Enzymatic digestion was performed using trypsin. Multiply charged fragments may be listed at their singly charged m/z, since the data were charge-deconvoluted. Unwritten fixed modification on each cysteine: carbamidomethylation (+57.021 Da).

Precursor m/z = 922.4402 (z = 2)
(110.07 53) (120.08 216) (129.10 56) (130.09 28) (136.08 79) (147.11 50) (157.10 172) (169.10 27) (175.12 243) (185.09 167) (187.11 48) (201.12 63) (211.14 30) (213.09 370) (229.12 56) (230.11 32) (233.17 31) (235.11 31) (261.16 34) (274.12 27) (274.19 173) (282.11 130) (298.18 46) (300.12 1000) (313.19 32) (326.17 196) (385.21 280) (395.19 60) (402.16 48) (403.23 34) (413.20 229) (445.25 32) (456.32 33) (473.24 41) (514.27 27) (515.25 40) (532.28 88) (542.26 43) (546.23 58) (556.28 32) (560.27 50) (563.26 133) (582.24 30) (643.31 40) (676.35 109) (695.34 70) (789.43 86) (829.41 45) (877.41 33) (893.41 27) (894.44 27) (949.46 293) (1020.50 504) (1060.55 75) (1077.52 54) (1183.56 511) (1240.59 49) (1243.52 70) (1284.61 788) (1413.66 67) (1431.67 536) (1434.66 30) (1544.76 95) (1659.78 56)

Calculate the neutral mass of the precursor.
Computed: 1842.866 Da. Method: (m/z − 1.00728) × 2.

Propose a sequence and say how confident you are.
SPDLFTYACLICEVR (confidence 0.99)

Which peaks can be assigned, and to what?
120.08 immonium F, 136.08 immonium Y, 157.10 a(2), 175.12 y(1), 185.09 b(2), 201.12 internal DL-CO, 213.09 internal PD, 229.12 internal DL, 233.17 internal LF-CO, 235.11 internal YA, 261.16 internal LF, 274.12 internal CL, 274.19 y(2), 282.11 b(3)-H2O, 300.12 b(3), 326.17 internal PDL, 385.21 a(4), 395.19 b(4)-H2O, 403.23 y(3), 413.20 b(4), 473.24 internal PDLF, 532.28 a(5), 542.26 b(5)-H2O, 546.23 y(4)-NH3, 560.27 b(5), 563.26 y(4), 643.31 b(6)-H2O, 676.35 y(5), 789.43 y(6), 877.41 b(8)-H2O, 949.46 y(7), 1020.50 y(8), 1183.56 y(9), 1284.61 y(10), 1413.66 y(11)-H2O, 1431.67 y(11), 1544.76 y(12), 1659.78 y(13)

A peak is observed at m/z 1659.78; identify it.
What appears at m/z 1659.78 is y(13), namely the last 13 residues (DLFTYACLICEVR), charge 1+.